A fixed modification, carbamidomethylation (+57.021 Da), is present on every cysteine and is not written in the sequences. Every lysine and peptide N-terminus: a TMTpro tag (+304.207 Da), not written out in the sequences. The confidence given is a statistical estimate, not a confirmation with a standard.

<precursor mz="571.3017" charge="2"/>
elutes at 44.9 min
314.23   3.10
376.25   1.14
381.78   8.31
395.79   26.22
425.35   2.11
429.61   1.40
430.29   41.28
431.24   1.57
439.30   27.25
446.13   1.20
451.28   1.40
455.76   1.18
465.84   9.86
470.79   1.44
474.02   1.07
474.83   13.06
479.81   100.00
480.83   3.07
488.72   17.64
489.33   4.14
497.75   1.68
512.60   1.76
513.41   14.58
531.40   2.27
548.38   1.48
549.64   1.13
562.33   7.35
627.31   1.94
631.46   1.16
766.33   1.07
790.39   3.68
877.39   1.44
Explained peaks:
- 513.41: b2 +AH
- 314.23: b4^2 +GG
- 790.39: b5 +Y
- 395.79: b5^2
- 439.30: b6^2 +S
- 488.72: b7^2 +V
- 430.29: b6-H2O^2
- 479.81: b7-H2O^2
- 562.33: precursor-H2O^2
Proposed peptide: AHGGYSVF (confidence 98%)
Mods: only the fixed ones; Formula: C47[13C]7H77N11[15N]2O14; Calculated monoisotopic mass: 1140.5888 Da; Backbone bonds with an ion: 5 of 7; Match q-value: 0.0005; Precursor neutral mass: 1140.589 Da

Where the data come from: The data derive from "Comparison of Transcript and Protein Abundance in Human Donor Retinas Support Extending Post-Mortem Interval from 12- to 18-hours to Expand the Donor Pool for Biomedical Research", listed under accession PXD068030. The sample was sourced from Homo sapiens. Recorded for this sample: material: retina (macular punch inferior to fovea); mixed in multiplex: post-mortem interval 12 h and 18 h, 7 donors; fraction: high pH fraction 22% acetonitrile. Cleaved with trypsin. Peptides were fragmented with CID and the spectra were recorded on Orbitrap Eclipse. Low-resolution MS/MS; allow 0.5 m/z on fragment masses.